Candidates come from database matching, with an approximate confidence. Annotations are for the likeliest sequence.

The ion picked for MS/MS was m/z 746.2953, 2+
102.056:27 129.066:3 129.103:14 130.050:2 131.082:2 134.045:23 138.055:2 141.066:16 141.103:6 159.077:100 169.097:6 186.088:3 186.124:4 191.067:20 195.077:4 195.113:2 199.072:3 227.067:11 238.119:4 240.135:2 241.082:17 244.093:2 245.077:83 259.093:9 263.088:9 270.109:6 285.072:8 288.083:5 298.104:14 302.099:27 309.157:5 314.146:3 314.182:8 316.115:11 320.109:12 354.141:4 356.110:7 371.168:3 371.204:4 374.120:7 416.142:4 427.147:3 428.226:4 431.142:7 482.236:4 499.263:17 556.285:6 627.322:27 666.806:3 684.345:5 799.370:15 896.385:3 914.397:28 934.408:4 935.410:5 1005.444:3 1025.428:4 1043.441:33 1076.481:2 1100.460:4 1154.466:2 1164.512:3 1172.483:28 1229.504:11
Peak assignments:
  191.07 y1 +D[Carbamidomethyl]
  320.11 y2 +E
  186.12 b2 +KG
  314.18 b3 +Q
  371.20 b4 +G
  428.23 b5 +G
  499.26 b6 +A
  556.29 b7 +G
  627.32 b8 +A
  684.35 b9 +G
  799.37 b10 +D
  914.40 b11 +D
  1043.44 b12 +E
  1172.48 b13 +E
  302.10 y2-H2O
  431.14 y3-H2O
  169.10 b2-NH3
  482.24 b6-NH3
  896.39 b11-H2O
  1025.43 b12-H2O
  1154.47 b13-H2O
  186.09 int. GGA
  244.09 int. AGD
  288.08 int. GDD
  314.15 int. QGGA
  356.11 int. DEE-H2O
  374.12 int. DEE
  102.06 immonium E
Leading candidate: KGQGGAGAGDDEEED[Carbamidomethyl] - uncertain / KGQGGAGAGDDEEE[Carbamidomethyl]D - outside chance

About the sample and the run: Taxonomy: Mus musculus. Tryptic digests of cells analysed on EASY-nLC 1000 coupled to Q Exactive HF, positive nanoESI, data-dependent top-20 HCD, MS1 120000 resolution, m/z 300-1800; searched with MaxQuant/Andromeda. Enzymatic digestion was performed using trypsin. Instrument of acquisition: Q Exactive HF. Fragments with a clear isotope pattern were recalculated as singly charged ions.